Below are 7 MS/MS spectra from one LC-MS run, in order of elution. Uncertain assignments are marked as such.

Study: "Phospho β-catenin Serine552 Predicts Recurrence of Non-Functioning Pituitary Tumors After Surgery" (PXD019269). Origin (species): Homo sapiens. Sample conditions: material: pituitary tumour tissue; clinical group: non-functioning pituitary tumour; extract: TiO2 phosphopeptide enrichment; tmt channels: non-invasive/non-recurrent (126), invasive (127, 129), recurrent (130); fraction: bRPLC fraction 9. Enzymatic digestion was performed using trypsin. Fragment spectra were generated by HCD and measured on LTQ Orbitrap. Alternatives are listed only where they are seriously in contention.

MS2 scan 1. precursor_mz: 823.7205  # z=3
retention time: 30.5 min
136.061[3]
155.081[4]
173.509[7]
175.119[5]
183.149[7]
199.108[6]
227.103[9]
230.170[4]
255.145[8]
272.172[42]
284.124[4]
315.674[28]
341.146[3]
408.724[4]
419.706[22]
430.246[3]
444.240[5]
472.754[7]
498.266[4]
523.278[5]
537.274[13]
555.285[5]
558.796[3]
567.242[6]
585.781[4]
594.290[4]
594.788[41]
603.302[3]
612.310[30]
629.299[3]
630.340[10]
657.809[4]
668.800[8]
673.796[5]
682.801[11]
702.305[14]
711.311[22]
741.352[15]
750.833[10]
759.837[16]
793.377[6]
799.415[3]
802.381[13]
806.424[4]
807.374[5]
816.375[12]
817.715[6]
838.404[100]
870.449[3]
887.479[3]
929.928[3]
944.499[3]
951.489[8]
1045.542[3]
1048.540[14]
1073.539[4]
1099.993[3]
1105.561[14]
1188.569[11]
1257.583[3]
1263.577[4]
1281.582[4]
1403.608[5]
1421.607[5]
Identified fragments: none made
Call: no confident match

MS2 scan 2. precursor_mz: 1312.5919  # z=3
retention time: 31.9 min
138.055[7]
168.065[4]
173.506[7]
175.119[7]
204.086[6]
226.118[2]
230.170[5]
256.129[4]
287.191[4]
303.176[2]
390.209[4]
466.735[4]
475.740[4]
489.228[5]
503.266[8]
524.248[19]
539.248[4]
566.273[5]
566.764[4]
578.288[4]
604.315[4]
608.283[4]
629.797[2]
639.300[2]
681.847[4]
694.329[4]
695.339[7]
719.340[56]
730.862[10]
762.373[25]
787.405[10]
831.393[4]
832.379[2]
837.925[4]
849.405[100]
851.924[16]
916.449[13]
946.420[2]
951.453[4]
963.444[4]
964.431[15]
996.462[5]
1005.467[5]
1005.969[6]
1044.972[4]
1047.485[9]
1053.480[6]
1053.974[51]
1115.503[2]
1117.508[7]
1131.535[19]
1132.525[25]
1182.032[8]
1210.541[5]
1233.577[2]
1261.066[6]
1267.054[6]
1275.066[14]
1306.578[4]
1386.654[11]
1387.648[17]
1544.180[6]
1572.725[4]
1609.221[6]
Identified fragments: 175.119 -> y1 +R, 303.176 -> y2 +Q, 390.209 -> y3 +S, 578.288 -> y5 +ST, 762.373 -> y7 +PS, 849.405 -> y8 +S, 964.431 -> y9 +N(+0.98), 1132.525 -> y11 +PA, 566.764 -> y11(2+), 1233.577 -> y12 +T, 1387.648 -> y14 +PG, 694.329 -> y14(2+), 1609.221 -> y30(2+), 287.191 -> b1 +(+229.16)-G, 503.266 -> b3 +SE, 604.315 -> b4 +T, 719.340 -> b5 +D, 466.735 -> b7(2+) +GR, 1047.485 -> b8 +D, 524.248 -> b8(2+), 695.339 -> b11(2+) +QTI, 730.862 -> b12(2+) +A, 787.405 -> b13(2+) +L, 851.924 -> b14(2+) +E, 916.449 -> b15(2+) +E, 996.462 -> b16(2+) +C(+57.02), 1053.480 -> b17(2+) +N, 1117.508 -> b18(2+) +Q, 1182.032 -> b19(2+) +E, 1210.541 -> b20(2+) +G, 1275.066 -> b21(2+) +E, 1544.180 -> b27(2+), 831.393 -> y8-H2O, 832.379 -> y8-NH3, 946.420 -> y9-H2O, 1115.503 -> y11-NH3, 608.283 -> y12-H2O(2+), 629.797 -> b10-H2O(2+), 1044.972 -> b17-NH3(2+), 1306.578 -> precursor-H2O(3+), 256.129 -> internal-PGT, 539.248 -> internal-PGTPAN(+0.98), 230.170 -> cleaved tag
Call: (+229.16)-GSETDGRDQTIALEEC(+57.02)NQEGEPGTPAN(+0.98)SPSSTSQR
Reliability: 99%
Modified residues: a TMT 6/10/11-plex tag on the N-terminus, carbamidomethylation on C16 and deamidation on N27; Calculated mass: 3934.7562 Da; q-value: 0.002

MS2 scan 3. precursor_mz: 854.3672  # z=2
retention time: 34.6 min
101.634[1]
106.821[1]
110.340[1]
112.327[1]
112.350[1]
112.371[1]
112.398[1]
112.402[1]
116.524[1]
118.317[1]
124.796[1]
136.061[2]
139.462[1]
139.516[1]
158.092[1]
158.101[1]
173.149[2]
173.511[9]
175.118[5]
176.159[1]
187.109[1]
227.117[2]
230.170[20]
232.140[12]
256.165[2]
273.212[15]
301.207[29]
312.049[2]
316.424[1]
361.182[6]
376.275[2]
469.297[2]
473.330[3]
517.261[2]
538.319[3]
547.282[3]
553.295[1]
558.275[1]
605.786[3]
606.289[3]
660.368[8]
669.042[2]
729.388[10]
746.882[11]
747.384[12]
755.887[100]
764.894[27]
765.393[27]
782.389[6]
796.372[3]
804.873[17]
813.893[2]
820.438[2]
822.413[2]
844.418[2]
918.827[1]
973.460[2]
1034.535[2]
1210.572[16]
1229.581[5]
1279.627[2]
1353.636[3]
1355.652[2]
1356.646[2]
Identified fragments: 175.118 -> y1 +R, 232.140 -> y2 +G, 361.182 -> y3 +E, 547.282 -> y5 +SV, 660.368 -> y6 +L, 301.207 -> b1 +(+229.16)-A, 469.297 -> b3 +PA, 158.092 -> y1-NH3, 729.388 -> y7-H3PO4, 844.418 -> y8-H3PO4, 973.460 -> y9-H3PO4, 538.319 -> b4-H3PO4, 782.389 -> b6-H3PO4, 273.212 -> a1, 804.873 -> precursor-H3PO4(2+), 230.170 -> cleaved tag
Call: (+229.16)-APAS(+79.97)EDS(+79.97)LSVEGR isolated at M+1
Reliability: 99%
Modified residues: a TMT 6/10/11-plex tag on the N-terminus, phosphorylation on S4 and phosphorylation on S7; Calculated mass: 1705.7164 Da

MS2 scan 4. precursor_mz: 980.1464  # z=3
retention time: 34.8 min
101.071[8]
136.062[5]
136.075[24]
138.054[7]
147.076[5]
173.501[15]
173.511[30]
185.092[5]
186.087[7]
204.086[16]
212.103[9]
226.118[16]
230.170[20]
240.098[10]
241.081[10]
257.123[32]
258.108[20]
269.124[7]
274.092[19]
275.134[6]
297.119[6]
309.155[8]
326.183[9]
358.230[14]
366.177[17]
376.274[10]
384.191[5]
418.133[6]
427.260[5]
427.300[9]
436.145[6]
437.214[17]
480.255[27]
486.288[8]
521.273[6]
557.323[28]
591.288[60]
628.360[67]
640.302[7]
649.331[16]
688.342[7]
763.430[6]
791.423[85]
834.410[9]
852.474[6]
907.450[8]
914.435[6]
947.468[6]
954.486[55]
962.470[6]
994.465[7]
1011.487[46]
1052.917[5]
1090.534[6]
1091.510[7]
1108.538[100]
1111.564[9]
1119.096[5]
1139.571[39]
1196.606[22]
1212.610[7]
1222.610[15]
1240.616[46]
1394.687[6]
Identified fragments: 147.076 -> y1 +Q, 275.134 -> y2 +Q, 914.435 -> y8, 1011.487 -> y9 +P, 1108.538 -> y10 +P, 358.230 -> b1 +(+229.16)-Q, 486.288 -> b2 +Q, 557.323 -> b3 +A, 628.360 -> b4 +A, 791.423 -> b5 +Y, 954.486 -> b6 +Y, 1139.571 -> b8 +GQ, 1240.616 -> b9 +T, 1394.687 -> b11 +PG, 257.123 -> y2-H2O, 258.108 -> y2-NH3, 1090.534 -> y10-H2O, 1091.510 -> y10-NH3, 1222.610 -> b9-H2O, 763.430 -> a5, 186.087 -> internal-GQ, 212.103 -> internal-GPG, 226.118 -> internal-PQ, 269.124 -> internal-GPGG, 309.155 -> internal-PGPG, 366.177 -> internal-PGPGG, 384.191 -> internal-GQTP, 437.214 -> internal-PGGPQ, 521.273 -> internal-PPPTQ, 640.302 -> internal-PTQQGQ, 649.331 -> internal-PPPTQQ, 101.071 -> imm Q, 136.075 -> imm Y, 230.170 -> cleaved tag
Call: (+229.16)-QQAAYYGQTPGPGGPQPPPTQQGQQQ
Reliability: 99%
Modified residues: a TMT 6/10/11-plex tag on the N-terminus; Calculated mass: 2937.4208 Da; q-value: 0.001

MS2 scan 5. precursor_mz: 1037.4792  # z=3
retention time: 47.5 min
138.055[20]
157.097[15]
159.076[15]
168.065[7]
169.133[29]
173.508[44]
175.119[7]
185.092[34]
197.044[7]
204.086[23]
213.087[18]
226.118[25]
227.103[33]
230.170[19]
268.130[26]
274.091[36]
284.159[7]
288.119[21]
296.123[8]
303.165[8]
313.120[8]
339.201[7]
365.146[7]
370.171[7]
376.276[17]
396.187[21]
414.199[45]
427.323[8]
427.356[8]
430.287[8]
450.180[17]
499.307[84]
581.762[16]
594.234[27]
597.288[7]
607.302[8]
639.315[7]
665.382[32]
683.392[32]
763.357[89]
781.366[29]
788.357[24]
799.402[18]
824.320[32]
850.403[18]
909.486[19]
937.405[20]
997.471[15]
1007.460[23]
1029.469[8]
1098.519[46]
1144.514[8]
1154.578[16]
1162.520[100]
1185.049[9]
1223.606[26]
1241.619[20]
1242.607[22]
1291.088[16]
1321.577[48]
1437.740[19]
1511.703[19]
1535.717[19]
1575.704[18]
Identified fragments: 313.120 -> y2 +FM(+15.99), 450.180 -> y3 +H, 594.234 -> y5 +GS, 824.320 -> y7 +TE, 937.405 -> y8 +L, 1162.520 -> y10 +PQ, 581.762 -> y10(2+), 1575.704 -> y14, 788.357 -> y14(2+), 430.287 -> b2 +(+229.16)-SL, 597.288 -> b3 +S(+79.97), 781.366 -> b5 +PS, 1007.460 -> b7 +PE, 1535.717 -> b13, 1098.519 -> y10-CH4SO, 1144.514 -> y10-H2O, 1511.703 -> y14-CH4SO, 499.307 -> b3-H3PO4, 683.392 -> b5-H3PO4, 763.357 -> b5-H2O, 909.486 -> b7-H3PO4, 1154.578 -> b10-H3PO4, 1241.619 -> b11-H3PO4, 1321.577 -> b11-H2O, 1437.740 -> b13-H3PO4, 157.097 -> internal-PS-CO, 159.076 -> internal-SA, 185.092 -> internal-PS, 226.118 -> internal-QP, 227.103 -> internal-PE, 284.159 -> internal-SPV, 288.119 -> internal-TEG, 339.201 -> internal-PQL, 414.199 -> internal-PSTQ, 230.170 -> cleaved tag
Call: (+229.16)-SLS(+79.97)PSPESSASPVPSTQPQLTEGSHFM(+15.99)
Reliability: 95%
Modified residues: a TMT 6/10/11-plex tag on the N-terminus, phosphorylation on S3 and oxidation on M27; Calculated mass: 3109.4154 Da; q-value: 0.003

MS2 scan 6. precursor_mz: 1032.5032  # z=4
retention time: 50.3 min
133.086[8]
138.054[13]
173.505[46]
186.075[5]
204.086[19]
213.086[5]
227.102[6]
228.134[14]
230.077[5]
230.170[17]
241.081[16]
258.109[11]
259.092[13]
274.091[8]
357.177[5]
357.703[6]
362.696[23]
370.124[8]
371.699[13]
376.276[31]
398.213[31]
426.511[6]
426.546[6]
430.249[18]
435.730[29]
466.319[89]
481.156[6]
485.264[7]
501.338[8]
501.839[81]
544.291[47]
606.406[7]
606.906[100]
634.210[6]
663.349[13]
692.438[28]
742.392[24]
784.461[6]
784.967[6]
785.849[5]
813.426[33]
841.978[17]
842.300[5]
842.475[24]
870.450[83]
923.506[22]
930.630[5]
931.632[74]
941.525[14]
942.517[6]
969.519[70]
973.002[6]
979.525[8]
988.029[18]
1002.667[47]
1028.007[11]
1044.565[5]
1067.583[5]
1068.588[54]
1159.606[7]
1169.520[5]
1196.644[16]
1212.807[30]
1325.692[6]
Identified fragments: 376.276 -> y1 +K(+229.16), 931.632 -> y4 +PTK(+229.16), 466.319 -> y4(2+), 1002.667 -> y5 +A, 501.839 -> y5(2+), 1212.807 -> y7 +PI, 606.906 -> y7(2+), 692.438 -> y9(2+) +GN, 430.249 -> b2 +(+229.16)-AE, 544.291 -> b3 +N, 742.392 -> b5 +PT, 813.426 -> b6 +A, 870.450 -> b7 +G, 969.519 -> b8 +V, 1068.588 -> b9 +V, 1196.644 -> b10 +Q, 1325.692 -> b11 +E, 784.461 -> y11-H3PO4(2+), 841.978 -> y12-H3PO4(2+), 923.506 -> y13-H3PO4(2+), 988.029 -> y14-H3PO4(2+), 1044.565 -> y15-H3PO4(2+), 941.525 -> a8, 1028.007 -> precursor-H2O(4+), 228.134 -> internal-VQ, 230.077 -> internal-DN, 241.081 -> internal-EE-H2O, 258.109 -> internal-QE, 259.092 -> internal-EE, 357.177 -> internal-VQE, 230.170 -> cleaved tag, 784.967 -> y11-H3PO4(2+) iso1, 842.475 -> y12-H3PO4(2+) iso1
Call: (+229.16)-AENPTAGVVQEEEEDNLEYDS(+79.97)DGNPIAPTK(+229.16)K(+229.16)
Reliability: 99%
Modified residues: a TMT 6/10/11-plex tag on the N-terminus, phosphorylation on S21, a TMT 6/10/11-plex tag on K30 and a TMT 6/10/11-plex tag on K31; Calculated mass: 4125.9876 Da

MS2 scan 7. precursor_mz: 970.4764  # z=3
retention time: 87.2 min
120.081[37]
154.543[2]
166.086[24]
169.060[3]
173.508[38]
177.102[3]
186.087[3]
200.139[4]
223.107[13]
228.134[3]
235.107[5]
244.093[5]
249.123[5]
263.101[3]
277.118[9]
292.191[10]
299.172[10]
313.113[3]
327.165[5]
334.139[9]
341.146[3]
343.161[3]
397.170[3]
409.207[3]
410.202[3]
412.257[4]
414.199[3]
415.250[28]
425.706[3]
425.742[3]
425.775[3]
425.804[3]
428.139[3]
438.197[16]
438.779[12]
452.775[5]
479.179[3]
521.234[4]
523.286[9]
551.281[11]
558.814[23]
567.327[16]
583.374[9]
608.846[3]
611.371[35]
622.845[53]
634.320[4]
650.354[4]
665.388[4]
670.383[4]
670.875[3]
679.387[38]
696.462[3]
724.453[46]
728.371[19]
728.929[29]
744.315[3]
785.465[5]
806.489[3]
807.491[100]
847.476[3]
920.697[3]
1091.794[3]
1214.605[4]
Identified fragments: 166.086 -> y1 +F, 223.107 -> y2 +G, 415.250 -> b2 +(+229.16)-GQ, 611.371 -> b4 +PV, 724.453 -> b5 +L, 1214.605 -> b9, 334.139 -> y3-H2O, 807.491 -> b6-H3PO4, 583.374 -> a4, 696.462 -> a5, 186.087 -> internal-AN, 200.139 -> internal-NI-CO, 228.134 -> internal-NI, 235.107 -> internal-DF-CO, 244.093 -> internal-DQ, 249.123 -> internal-FE-CO, 263.101 -> internal-DF, 277.118 -> internal-FE, 299.172 -> internal-IAN, 341.146 -> internal-PDQ, 343.161 -> internal-NID, 412.257 -> internal-IANI, 414.199 -> internal-ANID, 438.197 -> internal-PPDQ, 479.179 -> internal-SDFE, 551.281 -> internal-PPDQL, 650.354 -> internal-PPDQLV, 120.081 -> imm F
Call: (+229.16)-GQPVLT(+79.97)PPDQLVIANIDQSDFEGF
Reliability: 90%
Modified residues: a TMT 6/10/11-plex tag on the N-terminus and phosphorylation on T6; Calculated mass: 2908.4099 Da; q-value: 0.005